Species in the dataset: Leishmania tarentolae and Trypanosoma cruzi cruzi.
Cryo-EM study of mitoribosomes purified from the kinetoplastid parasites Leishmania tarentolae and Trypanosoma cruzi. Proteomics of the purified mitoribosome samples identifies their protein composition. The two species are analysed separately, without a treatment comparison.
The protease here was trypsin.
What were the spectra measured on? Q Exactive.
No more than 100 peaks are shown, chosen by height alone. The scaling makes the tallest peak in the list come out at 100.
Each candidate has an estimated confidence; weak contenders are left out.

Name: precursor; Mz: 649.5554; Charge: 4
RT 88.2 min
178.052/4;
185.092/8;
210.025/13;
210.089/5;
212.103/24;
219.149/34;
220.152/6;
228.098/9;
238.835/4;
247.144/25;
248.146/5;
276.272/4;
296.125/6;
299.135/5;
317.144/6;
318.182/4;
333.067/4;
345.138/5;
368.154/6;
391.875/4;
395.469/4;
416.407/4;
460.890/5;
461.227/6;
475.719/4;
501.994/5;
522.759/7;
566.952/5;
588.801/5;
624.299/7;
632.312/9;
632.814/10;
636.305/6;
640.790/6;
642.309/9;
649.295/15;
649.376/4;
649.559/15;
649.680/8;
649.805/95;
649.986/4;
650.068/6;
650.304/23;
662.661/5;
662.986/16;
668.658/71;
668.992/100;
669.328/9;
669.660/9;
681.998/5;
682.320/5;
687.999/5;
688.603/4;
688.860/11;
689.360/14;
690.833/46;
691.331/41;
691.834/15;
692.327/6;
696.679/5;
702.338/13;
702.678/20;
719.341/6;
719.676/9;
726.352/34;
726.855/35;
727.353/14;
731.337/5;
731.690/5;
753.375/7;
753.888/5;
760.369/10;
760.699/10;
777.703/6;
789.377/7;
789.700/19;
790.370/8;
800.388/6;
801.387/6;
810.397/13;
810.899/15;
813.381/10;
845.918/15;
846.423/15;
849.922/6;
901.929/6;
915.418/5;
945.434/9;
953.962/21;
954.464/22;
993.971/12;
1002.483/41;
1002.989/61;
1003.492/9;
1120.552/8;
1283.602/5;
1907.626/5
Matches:
#1 ASASSSTPSEANEISAMERASEARR - secure
Mods: none
Formula: C101H171N35O43S
Calculated mass: 2594.1991 Da
Explained intensity: 46%
Protein match: Uncharacterized protein (ECC02_009156, A0A7J6XUY3)
Protein positions: 38-62
Protein's organism: Trypanosoma cruzi
Annotated peaks: 212.103 = b3-H2O, 299.135 = b4-H2O, 317.144 = b4, 588.801 = y10++, 632.312 = y11++, 632.814 = y11++ 13C, 636.305 = y17+++, 649.559 = precursor++++, 668.658 = y18+++, 668.992 = y18+++ 13C, 669.328 = y18+++ 13C2, 669.660 = y18+++ 13C3, 688.860 = y12++, 689.360 = y6, 702.338 = y19+++, 702.678 = y19+++ 13C, 731.337 = y20+++, 753.375 = y13++, 760.369 = y21+++, 760.699 = y21+++ 13C, 789.377 = y22+++, 810.397 = y14++, 810.899 = y14++ 13C, 845.918 = y15++, 846.423 = y15++ 13C, 901.929 = y16-NH3++, 945.434 = y17-NH3++, 953.962 = y17++, 954.464 = y17++ 13C, 993.971 = y18-NH3++, 1002.483 = y18++, 1002.989 = y18++ 13C, 1003.492 = y18++ 13C2